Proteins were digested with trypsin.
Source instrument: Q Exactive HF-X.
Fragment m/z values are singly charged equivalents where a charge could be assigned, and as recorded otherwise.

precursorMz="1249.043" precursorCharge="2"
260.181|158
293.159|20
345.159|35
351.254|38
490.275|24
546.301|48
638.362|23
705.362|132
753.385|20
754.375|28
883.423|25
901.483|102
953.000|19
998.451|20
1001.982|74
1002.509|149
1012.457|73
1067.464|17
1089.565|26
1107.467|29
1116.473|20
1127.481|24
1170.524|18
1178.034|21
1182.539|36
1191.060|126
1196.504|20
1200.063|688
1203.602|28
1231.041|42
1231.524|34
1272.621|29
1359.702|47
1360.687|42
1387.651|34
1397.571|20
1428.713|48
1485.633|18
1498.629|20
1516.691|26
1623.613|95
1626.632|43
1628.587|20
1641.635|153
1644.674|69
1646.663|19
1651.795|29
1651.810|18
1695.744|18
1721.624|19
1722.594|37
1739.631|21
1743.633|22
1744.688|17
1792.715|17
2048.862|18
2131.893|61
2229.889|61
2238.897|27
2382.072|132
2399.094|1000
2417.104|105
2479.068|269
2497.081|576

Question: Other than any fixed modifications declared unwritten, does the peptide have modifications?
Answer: Yes. Modification(s): a heavy SILAC label on R1, phosphorylation on S12, carbamidomethylation on C16 and a SILAC label on K21.

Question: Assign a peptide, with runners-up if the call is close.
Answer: R[Label:13C(6)]PTETNPVTSNS[Phospho]DEEC[Carbamidomethyl]NETVK[Label:2H(4)], 99%

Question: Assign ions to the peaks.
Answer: b2 at 260.181; y3 at 351.254; b4 at 490.275; b6 at 705.362; y6 at 754.375; b8 at 901.483; y8 at 1012.457; b10 at 1089.565; y9 at 1127.481; y10-H3PO4 at 1196.504; prec-H3PO4++ at 1200.063; b11 at 1203.602; b12-H3PO4 at 1272.621; b13-H3PO4 at 1387.651; y12-H3PO4 at 1397.571; b13 at 1485.633; y13-H3PO4 at 1498.629; b14-H3PO4 at 1516.691; y15 at 1792.715; b18-H3PO4 at 2048.862; b19-H2O at 2229.889; prec at 2497.081

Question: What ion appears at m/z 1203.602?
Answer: The ion b11 accounts for m/z 1203.602: the first 11 residues (RPTETNPVTSN), charge 1+.

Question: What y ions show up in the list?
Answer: y3, y6, y8, y9 and y15.

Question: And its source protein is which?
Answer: Transcriptional regulator ATRX (ATRX, P46100), residues 666 to 686.